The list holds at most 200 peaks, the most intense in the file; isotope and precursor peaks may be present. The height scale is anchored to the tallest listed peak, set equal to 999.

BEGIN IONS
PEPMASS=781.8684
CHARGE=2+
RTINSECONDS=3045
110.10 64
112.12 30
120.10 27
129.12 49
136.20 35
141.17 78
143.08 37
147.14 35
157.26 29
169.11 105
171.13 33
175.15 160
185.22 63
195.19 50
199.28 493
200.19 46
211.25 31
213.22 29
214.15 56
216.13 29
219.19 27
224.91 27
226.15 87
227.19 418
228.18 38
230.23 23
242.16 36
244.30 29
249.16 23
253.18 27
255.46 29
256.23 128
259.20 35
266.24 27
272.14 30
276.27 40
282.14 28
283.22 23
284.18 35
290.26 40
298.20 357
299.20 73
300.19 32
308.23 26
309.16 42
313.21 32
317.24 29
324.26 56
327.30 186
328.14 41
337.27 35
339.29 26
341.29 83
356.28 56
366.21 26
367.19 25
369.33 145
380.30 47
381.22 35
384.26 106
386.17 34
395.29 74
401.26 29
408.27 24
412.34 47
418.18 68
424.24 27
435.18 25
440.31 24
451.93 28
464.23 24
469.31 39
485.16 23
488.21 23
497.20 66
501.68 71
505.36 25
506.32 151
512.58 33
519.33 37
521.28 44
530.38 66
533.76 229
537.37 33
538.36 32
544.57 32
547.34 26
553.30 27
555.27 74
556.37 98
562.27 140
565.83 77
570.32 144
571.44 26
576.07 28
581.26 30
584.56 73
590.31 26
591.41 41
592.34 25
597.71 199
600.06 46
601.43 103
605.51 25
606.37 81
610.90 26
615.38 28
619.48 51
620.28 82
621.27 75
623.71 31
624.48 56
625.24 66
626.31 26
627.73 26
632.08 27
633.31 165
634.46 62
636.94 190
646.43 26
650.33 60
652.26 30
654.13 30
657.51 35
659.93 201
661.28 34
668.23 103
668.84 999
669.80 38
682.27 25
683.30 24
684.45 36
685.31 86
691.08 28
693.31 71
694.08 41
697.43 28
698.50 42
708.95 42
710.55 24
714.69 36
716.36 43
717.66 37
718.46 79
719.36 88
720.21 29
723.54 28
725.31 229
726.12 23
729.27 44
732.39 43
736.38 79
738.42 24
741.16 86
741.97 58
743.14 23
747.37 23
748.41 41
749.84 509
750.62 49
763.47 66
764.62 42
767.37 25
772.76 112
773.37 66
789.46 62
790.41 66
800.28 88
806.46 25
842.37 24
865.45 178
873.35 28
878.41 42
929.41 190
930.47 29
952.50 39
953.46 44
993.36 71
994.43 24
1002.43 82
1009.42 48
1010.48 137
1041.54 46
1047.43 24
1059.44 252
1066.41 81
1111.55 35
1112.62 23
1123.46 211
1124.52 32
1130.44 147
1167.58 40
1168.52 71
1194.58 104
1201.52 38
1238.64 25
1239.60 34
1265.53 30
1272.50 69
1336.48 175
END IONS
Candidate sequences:
1. ILAAAGHEDDFM[Oxidation]TR (0.99)
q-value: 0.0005
Species: Salmonella phage
Stretches of unproven order: F11-M12
Peaks accounted for:
ion	m/z
imm H	110.10
imm F	120.10
y1	175.15
a2	199.28
b2	227.19
y2-17	259.20
y2	276.27
b3	298.20
a4	341.29
b4	369.33
a5	412.34
b5	440.31
a6	469.31
y8(2+)	533.76
y9(2+)	562.27
y4	570.32
y4 13C	571.44
y10(2+)	597.71
a7	606.37
y11(2+)	633.31
y12-18(2+)	659.93
y5-17	668.23
y12(2+)	668.84
y5	685.31
y13(2+)	725.31
b8	763.47
b8 13C	764.62
prec-18(2+)	772.76
y6	800.28
b9	878.41
y7	929.41
y7 13C	930.47
y8	1066.41
y9	1123.46
y9 13C	1124.52
y10	1194.58
y11	1265.53
y12	1336.48

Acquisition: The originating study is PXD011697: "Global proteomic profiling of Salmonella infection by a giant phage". The sample was taken from Salmonella phage SPN3US. Conditions of this sample: material: cells; medium: M9CA medium with glucose. Peptides were generated by digestion with trypsin. The mass spectrometer used for acquisition was Orbitrap Fusion Lumos. Fragment tolerance: 0.5 m/z.